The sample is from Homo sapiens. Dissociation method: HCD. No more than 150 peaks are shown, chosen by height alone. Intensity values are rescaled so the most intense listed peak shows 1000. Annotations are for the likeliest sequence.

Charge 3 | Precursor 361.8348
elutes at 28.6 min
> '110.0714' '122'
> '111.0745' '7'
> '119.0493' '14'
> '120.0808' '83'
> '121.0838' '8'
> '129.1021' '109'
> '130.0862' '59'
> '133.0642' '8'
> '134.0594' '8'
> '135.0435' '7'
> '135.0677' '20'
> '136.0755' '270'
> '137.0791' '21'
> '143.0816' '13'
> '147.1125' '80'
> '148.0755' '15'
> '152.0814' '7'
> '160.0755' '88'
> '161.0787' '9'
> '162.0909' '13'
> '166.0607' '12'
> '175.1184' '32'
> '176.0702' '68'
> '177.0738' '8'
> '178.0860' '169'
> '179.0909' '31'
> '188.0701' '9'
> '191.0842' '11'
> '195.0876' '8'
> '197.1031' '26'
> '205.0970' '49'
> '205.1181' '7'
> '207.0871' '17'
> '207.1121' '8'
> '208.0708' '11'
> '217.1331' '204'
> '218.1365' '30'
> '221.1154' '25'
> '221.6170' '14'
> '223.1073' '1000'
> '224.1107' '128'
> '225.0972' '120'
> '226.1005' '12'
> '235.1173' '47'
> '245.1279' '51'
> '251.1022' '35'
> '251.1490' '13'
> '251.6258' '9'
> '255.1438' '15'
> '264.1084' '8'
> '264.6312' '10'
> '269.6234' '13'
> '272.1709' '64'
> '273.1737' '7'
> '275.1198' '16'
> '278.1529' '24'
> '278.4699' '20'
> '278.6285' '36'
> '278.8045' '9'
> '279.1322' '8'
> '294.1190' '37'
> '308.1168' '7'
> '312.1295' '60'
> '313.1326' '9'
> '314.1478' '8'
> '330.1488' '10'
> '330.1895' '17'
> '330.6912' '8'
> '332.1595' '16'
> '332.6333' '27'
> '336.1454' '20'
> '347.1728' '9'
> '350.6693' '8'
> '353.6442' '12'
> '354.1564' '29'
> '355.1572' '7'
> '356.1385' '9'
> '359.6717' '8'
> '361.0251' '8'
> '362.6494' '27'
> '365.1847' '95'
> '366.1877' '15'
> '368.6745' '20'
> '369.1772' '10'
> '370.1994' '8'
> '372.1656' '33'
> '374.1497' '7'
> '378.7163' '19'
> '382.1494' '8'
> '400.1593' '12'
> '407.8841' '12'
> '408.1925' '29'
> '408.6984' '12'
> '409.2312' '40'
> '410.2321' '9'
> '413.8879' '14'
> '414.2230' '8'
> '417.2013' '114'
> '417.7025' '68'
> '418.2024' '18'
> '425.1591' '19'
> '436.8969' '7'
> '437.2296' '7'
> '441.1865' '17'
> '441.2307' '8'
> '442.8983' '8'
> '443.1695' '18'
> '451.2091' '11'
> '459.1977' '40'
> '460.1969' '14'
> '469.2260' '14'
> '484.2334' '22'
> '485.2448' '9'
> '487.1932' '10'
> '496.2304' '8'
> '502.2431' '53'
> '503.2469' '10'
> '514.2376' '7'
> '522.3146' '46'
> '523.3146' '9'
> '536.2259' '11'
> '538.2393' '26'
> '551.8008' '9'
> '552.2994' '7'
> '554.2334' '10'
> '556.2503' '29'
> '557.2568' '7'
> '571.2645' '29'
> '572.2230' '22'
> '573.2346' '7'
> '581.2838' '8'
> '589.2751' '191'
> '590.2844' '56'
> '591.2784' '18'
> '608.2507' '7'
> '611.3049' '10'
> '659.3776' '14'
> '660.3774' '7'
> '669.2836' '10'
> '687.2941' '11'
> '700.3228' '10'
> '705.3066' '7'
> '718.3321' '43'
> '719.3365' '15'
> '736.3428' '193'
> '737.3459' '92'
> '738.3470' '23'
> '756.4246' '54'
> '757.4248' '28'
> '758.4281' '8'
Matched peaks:
147.1125  y1
278.1529  y2
365.1847  y3
502.2431  y4
251.6258  y4 2+
589.2751  y5
736.3428  y6
368.6745  y6 2+
417.2013  y7 2+
278.4699  y7 3+
251.1022  b2
129.1021  y1-H2O
130.0862  y1-NH3
347.1728  y3-H2O
484.2334  y4-H2O
571.2645  y5-H2O
718.3321  y6-H2O
359.6717  y6-H2O 2+
408.1925  y7-H2O 2+
223.1073  a2
197.1031  int SH-CO
207.0871  int SH-H2O
217.1331  int PF-CO
225.0972  int SH
245.1279  int PF
294.1190  int SHS-H2O
312.1295  int SHS
314.1478  int PFS-H2O
332.1595  int PFS
354.1564  int FSH-H2O
356.1385  int HSM
372.1656  int FSH
443.1695  int SHSM
459.1977  int FSHS
556.2503  int PFSHS
687.2941  int PFSHSM
110.0714  immonium H
120.0808  immonium F
136.0755  immonium Y
111.0745  immonium H iso1
121.0838  immonium F iso1
137.0791  immonium Y iso1
218.1365  int PF-CO iso1
224.1107  a2 iso1
226.1005  int SH iso1
278.8045  y7 3+ iso1
313.1326  int SHS iso1
355.1572  int FSH-H2O iso1
366.1877  y3 iso1
369.1772  y6 2+ iso1
408.6984  y7-H2O 2+ iso1
417.7025  y7 2+ iso1
418.2024  y7 2+ iso2
460.1969  int FSHS iso1
503.2469  y4 iso1
557.2568  int PFSHS iso1
719.3365  y6-H2O iso1
737.3459  y6 iso1
738.3470  y6 iso2
Leading candidate: SYPFSHSMK
Estimated probability: 99%
Formula: C49H70N12O14S
Matched intensity: 69%
Protein match: Lysozyme g-like protein 2 (LYG2, Q86SG7)
Residues: 20-28
Taxon: Homo sapiens
Measured neutral mass: 1082.483 Da